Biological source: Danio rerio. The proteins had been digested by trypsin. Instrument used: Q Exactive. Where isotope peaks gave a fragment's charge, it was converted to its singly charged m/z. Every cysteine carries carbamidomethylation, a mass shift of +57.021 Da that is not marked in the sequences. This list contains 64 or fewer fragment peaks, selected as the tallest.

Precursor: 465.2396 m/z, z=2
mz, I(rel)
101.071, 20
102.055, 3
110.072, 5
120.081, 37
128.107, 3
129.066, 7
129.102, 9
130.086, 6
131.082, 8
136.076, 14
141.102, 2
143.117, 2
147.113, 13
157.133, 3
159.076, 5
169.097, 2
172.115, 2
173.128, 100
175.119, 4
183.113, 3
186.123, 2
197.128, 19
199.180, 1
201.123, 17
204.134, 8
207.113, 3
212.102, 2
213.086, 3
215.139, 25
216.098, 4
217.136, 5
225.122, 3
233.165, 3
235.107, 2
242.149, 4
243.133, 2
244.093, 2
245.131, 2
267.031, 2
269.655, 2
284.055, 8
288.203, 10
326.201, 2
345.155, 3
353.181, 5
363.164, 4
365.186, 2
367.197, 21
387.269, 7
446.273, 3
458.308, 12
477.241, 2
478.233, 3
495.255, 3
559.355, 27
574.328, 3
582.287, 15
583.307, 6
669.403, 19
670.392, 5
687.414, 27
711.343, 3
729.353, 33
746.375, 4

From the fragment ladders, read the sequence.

Precursor m/z = 465.2396, charge = 2+, neutral mass = 928.465 Da.

y series, C-terminal residue first, counted from water plus a proton (19.018):
y1 147.113: +128.095 = K
y2 204.134: +57.021 = G
y3 367.197: +163.063 = Y
y4 495.255: +128.058 = Q
y5 582.287: +87.032 = S
y6 729.353: +147.066 = F
Step from the final y ion to the whole peptide (MH+): 200.12 = a gap consistent with L/I + S, or T + V

So far the sequence reads [200.12 Da]FSQYGK, with masses in place of the unread parts.

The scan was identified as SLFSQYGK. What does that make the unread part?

200.12: SL, 200.116 by calculation
Whole peptide: calculated 928.465 Da, measured 928.465.

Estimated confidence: secure
Fragment assignments: y1 147.113 | y2 204.134 | y3 367.197 | y4 495.255 | y5 582.287 | y6 729.353 | b2 201.123 | y1-H2O 129.102 | y1-NH3 130.086 | y2-H2O 186.123 | y4-H2O 477.241 | y4-NH3 478.233 | y6-H2O 711.343 | b2-H2O 183.113 | a2 173.128 | internal FS-CO 207.113 | internal SQ 216.098 | internal FS 235.107 | internal FSQ-H2O 345.155 | internal FSQ 363.164 | imm. Q 101.071 | imm. F 120.081 | imm. Y 136.076